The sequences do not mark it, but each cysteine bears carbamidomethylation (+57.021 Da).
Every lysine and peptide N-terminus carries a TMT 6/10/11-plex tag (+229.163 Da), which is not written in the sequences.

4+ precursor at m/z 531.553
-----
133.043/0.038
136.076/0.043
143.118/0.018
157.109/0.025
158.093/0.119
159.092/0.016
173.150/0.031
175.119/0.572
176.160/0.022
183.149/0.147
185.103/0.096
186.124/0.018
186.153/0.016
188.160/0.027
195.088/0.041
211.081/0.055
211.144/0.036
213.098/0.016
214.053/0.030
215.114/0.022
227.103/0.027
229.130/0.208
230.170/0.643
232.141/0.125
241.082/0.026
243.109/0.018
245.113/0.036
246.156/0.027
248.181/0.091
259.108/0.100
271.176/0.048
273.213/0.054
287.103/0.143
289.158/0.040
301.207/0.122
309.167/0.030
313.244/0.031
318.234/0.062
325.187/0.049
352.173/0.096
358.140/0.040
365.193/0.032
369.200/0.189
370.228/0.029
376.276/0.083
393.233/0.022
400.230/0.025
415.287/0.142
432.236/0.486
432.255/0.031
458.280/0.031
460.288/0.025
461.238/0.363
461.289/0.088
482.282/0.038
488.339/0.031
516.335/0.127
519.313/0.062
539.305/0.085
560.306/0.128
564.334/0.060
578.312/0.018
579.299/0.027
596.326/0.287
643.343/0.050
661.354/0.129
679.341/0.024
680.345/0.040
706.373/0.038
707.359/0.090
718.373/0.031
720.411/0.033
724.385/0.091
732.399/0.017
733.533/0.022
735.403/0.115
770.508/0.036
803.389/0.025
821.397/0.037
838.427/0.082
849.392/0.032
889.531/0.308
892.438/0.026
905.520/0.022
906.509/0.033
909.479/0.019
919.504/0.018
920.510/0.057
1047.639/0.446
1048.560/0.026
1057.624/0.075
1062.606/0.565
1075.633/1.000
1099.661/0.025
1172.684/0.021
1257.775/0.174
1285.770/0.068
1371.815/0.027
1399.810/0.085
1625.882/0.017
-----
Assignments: b6 (1075.633), tag ion (230.170), y1 (175.119), a6 (1047.639), b2 (461.238), y6 (596.326), y3 (369.200), a8 (1257.775), PI-CO internal (183.149), GK internal (415.287), b4 (661.354), b3 (560.306), TGK internal (516.335), y2 (232.141), b1 (301.207), y1-NH3 (158.093), y3++ (185.103), y3-NH3 (352.173), y7 (724.385), y7-NH3 (707.359), b9 (1399.810), y5 (539.305), y8 (838.427), b6-H2O (1057.624), b8 (1285.770), a1 (273.213), b4-H2O (643.343), PIN internal (325.187), HG internal (195.088), y4 (482.282), Imm-C(cam) (133.043), y8-NH3 (821.397), PI internal (211.144), GGIH internal (365.193), b5 (718.373), y6-NH3 (579.299), a9 (1371.815), y10 (1048.560), y1-H2O (157.109), y2-NH3 (215.114), b7 (1172.684), NQ internal (243.109)
Sequence: ACVTGKPINQGGIHGR (prob. 99%)
Modified residues: only the fixed ones
Elemental formula: C85[13C]8H157N27[15N]2O25S
Monoisotopic mass: 2122.1835 Da
Intensity explained: 62%
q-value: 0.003
Order not fixed by the main ion series: none

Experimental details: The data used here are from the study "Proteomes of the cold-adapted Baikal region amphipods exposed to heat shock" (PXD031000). Enzyme: trypsin. The data come from Q Exactive. Note that fragments of known charge are reported as if singly charged.